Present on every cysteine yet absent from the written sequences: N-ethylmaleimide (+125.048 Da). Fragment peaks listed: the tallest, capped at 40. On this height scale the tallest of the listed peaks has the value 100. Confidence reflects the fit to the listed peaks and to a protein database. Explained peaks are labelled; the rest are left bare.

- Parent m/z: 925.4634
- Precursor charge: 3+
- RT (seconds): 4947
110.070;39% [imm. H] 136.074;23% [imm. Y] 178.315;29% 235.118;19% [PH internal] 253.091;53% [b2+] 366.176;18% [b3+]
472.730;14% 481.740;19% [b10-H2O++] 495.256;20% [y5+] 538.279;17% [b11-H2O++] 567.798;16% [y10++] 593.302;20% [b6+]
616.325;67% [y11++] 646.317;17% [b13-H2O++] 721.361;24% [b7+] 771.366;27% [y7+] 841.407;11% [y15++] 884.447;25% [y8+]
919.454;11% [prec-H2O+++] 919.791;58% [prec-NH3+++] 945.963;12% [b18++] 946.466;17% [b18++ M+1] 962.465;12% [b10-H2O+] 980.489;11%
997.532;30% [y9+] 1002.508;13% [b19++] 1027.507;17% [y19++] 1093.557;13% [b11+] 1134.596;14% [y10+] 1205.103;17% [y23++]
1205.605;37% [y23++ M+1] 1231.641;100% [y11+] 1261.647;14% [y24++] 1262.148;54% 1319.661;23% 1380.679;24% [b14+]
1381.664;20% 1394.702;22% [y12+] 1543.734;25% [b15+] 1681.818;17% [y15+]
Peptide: HDLGGLQGTTISEAYPHLIFEGFGSK, probability 99%
Formula: C126H188N32O39
Calculated mass: 2773.3711 Da
Precursor error: -1.0 ppm
Matched intensity: 85%
Bonds covered: 12 of 25
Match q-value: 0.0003
Observed mass: 2773.368 Da
Order not shown by the fragments: H1-D2, G4-L6, G8-I11, S12-A14, F20-E21, G22-K26

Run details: The study covers Yarrowia lipolytica and Rhodotorula toruloides. Sample conditions: strain: IFO0880; material: cells; method: label-free data-dependent acquisition, Orbitrap Fusion Lumos. Proteins were digested with trypsin. Ions fragmented via HCD.